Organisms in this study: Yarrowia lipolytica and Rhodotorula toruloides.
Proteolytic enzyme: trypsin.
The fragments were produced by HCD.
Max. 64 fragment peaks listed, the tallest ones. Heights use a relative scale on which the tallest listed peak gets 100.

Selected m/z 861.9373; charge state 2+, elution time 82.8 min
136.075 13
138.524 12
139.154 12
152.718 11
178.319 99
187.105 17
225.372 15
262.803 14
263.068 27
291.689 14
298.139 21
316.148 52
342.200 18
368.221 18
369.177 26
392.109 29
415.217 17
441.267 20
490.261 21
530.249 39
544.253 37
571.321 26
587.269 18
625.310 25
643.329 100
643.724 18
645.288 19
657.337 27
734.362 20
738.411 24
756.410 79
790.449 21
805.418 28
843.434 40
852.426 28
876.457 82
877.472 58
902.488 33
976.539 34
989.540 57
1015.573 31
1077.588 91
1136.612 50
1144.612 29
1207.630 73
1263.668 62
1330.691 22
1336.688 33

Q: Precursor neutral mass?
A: Mass (neutral) 1721.860 Da, computed as (m/z − 1.00728) × 2.

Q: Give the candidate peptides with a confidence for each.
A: DVTAEAFIAAYSSHLK
Confidence: secure, 99%

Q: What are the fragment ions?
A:
mz,ion
136.075,imm. Y
187.105,a(2)
298.139,b(3)-H2O
316.148,b(3)
369.177,b(4)-H2O
571.321,y(5)
587.269,b(6)
805.418,y(7)
876.457,y(8)
989.540,y(9)
1136.612,y(10)
1207.630,y(11)
1336.688,y(12)

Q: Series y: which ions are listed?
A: y5, y7, y8, y9, y10, y11 and y12.

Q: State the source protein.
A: RHTO0S04e11188g1_1 (RHTO0S_04e11188g, A0A061AQF6, Rhodotorula toruloides), residues 6 to 21; number of other genes with the same peptide: 2.

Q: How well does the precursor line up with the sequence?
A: The error is -1.4 ppm, given a calculated m/z of 861.9385.